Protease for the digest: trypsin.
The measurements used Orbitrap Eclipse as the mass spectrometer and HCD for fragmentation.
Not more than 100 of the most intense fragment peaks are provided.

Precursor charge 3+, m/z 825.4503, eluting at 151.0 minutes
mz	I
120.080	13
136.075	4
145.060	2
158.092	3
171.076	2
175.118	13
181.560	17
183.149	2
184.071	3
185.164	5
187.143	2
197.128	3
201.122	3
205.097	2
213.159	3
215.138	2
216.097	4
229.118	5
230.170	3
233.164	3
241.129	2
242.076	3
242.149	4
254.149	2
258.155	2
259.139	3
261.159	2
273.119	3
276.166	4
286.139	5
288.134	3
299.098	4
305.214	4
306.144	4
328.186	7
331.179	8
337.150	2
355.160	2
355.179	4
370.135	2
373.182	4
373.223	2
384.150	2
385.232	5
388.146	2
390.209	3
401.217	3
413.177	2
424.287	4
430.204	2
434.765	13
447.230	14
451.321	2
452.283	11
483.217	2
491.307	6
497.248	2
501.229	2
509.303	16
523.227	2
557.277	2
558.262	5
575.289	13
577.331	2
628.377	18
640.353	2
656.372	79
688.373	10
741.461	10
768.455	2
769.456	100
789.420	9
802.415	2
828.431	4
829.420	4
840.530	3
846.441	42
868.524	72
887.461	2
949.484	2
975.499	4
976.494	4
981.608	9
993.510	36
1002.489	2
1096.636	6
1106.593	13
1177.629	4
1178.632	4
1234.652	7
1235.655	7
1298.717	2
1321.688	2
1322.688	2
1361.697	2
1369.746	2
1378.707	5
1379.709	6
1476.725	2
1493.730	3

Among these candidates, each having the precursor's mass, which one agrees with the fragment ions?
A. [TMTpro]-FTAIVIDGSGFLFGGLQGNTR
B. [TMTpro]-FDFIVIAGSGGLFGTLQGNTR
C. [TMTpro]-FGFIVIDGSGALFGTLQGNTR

C, [TMTpro]-FGFIVIDGSGALFGTLQGNTR. Match counts for b and y ions: 9 for A, 11 for B and 22 for C.

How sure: very strong
Matched peaks: [(175.118, "y1 +R"), (276.166, "y2 +T"), (390.209, "y3 +N"), (447.230, "y4 +G"), (575.289, "y5 +Q"), (688.373, "y6 +L"), (789.420, "y7 +T"), (846.441, "y8 +G"), (993.510, "y9 +F"), (1106.593, "y10 +L"), (1177.629, "y11 +A"), (1234.652, "y12 +G"), (1321.688, "y13 +S"), (1378.707, "y14 +G"), (1493.730, "y15 +D"), (452.283, "b1 +[TMTpro]-F"), (509.303, "b2 +G"), (656.372, "b3 +F"), (769.456, "b4 +I"), (868.524, "b5 +V"), (981.608, "b6 +I"), (1096.636, "b7 +D"), (158.092, "y1-NH3"), (258.155, "y2-H2O"), (259.139, "y2-NH3"), (373.182, "y3-NH3"), (430.204, "y4-NH3"), (557.277, "y5-H2O"), (558.262, "y5-NH3"), (828.431, "y8-H2O"), (829.420, "y8-NH3"), (975.499, "y9-H2O"), (424.287, "a1"), (628.377, "a3"), (741.461, "a4"), (840.530, "a5"), (145.060, "GS internal"), (185.164, "IV-CO internal"), (187.143, "TL-CO internal"), (197.128, "TL-H2O internal"), (201.122, "ID-CO internal"), (205.097, "GF internal"), (213.159, "IV internal"), (215.138, "TL internal"), (216.097, "NT internal"), (229.118, "ID internal"), (233.164, "FI-CO internal"), (242.149, "LQ internal"), (261.159, "FI internal"), (273.119, "GNT internal"), (286.139, "IDG internal"), (288.134, "FGT-H2O internal"), (306.144, "FGT internal"), (328.186, "VID internal"), (120.080, "imm F"), (305.214, "cleaved tag"), (976.494, "y9-H2O 13C"), (1178.632, "y11 13C"), (1235.655, "y12 13C"), (1322.688, "y13 13C"), (1379.709, "y14 13C")]